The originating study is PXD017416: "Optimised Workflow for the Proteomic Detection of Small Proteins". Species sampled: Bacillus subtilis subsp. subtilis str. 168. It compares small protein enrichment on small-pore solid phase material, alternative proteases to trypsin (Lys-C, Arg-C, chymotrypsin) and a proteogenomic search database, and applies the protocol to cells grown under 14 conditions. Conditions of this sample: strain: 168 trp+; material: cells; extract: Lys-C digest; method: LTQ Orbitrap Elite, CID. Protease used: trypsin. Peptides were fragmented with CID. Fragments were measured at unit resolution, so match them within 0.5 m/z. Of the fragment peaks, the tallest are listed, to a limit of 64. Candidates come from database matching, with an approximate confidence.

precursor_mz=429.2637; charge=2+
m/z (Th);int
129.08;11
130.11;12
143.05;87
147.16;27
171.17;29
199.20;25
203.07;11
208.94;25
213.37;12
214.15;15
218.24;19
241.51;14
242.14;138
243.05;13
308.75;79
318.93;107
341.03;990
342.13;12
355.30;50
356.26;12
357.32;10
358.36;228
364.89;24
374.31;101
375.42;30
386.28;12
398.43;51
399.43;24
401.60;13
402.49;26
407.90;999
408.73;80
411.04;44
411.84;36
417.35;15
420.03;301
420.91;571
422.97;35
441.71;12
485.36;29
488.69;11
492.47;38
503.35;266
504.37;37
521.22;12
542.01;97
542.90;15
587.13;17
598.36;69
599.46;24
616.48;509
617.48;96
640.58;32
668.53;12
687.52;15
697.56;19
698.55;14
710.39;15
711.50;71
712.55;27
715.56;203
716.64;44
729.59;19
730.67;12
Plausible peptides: {"[+43.0058]-VVLERAK": "likely, 80%", "anything else": "long shot, 20%"}
Assignments: 143.05: b_1; 147.16: y_1; 242.14: b_2; 308.75: y_5++; 355.30: b_3; 358.36: y_6++; 374.31: y_3; 375.42: y_3 isotope; 420.03: p-H2O++; 485.36: y_4-H2O; 503.35: y_4; 504.37: y_4 isotope; 598.36: y_5-H2O; 616.48: y_5; 617.48: y_5 isotope; 640.58: b_5; 711.50: b_6; 712.55: b_6 isotope; 715.56: y_6; 716.64: y_6 isotope